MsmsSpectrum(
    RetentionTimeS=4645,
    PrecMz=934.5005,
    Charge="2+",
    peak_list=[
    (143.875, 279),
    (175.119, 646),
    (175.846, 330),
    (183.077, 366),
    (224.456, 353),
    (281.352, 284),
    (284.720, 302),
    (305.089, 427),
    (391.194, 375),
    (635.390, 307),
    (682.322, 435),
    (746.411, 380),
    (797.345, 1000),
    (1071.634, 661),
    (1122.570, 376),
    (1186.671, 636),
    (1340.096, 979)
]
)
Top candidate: (+27.99)-GPVREDDILVLLESER
Conf.: low
Fragment matches: 797.345 = b7; 1071.634 = y9; 175.119 = y1; 1186.671 = y10; 682.322 = b6; 746.411 = y6; 1122.570 = b10; 391.194 = y3; 183.077 = b2

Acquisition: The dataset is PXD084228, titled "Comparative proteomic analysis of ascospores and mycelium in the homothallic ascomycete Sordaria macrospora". Organism(s): Sordaria macrospora. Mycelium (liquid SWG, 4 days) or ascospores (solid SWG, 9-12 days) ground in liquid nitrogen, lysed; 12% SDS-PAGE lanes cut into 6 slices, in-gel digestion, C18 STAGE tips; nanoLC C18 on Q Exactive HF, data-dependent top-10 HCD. Recorded for this sample: genotype: wild type; medium: SWG medium. Protein digestion was performed with trypsin. Which instrument and fragmentation? Q Exactive HF and HCD.